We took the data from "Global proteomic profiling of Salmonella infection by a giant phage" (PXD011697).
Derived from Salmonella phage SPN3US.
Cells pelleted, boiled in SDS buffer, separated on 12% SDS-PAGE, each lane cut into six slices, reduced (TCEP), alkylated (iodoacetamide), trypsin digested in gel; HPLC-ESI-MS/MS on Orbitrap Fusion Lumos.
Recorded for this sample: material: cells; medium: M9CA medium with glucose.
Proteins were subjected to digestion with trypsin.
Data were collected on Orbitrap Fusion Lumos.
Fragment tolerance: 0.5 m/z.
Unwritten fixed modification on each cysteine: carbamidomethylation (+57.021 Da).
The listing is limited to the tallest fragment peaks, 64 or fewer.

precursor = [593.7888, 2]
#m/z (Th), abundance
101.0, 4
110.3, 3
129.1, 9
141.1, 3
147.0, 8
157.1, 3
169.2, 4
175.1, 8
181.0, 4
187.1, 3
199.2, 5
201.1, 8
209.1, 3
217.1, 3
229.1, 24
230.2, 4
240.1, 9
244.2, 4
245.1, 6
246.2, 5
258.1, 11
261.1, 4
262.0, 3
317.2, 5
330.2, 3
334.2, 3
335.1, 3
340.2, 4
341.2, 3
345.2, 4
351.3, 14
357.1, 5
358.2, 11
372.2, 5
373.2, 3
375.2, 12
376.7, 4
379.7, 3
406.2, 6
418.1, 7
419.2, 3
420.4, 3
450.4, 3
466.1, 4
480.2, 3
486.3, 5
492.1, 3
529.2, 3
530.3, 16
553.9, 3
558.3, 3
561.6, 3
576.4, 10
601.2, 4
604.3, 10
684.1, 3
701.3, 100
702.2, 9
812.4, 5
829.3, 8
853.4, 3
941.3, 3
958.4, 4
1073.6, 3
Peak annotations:
| m/z | ion |
|---|---|
| 157.1 | y1-18 |
| 175.1 | y1 |
| 201.1 | a2 |
| 229.1 | b2 |
| 317.2 | y3 |
| 330.2 | a3 |
| 340.2 | b3-18 |
| 351.3 | y7^2+ |
| 358.2 | b3 |
| 418.1 | y4 |
| 486.3 | b4 |
| 529.2 | y5-18 |
| 530.3 | y5-17 |
| 604.3 | y6 |
| 701.3 | y7 |
| 702.2 | y7 iso1 |
| 812.4 | y8-17 |
| 829.3 | y8 |
| 853.4 | b8-17 |
| 958.4 | y9 |
Best hit: LDEQPGETAAR
Match confidence: 99%
Runners-up: n/a
Mods: none | Precursor error: +0.4 ppm | Bonds covered: 7 of 10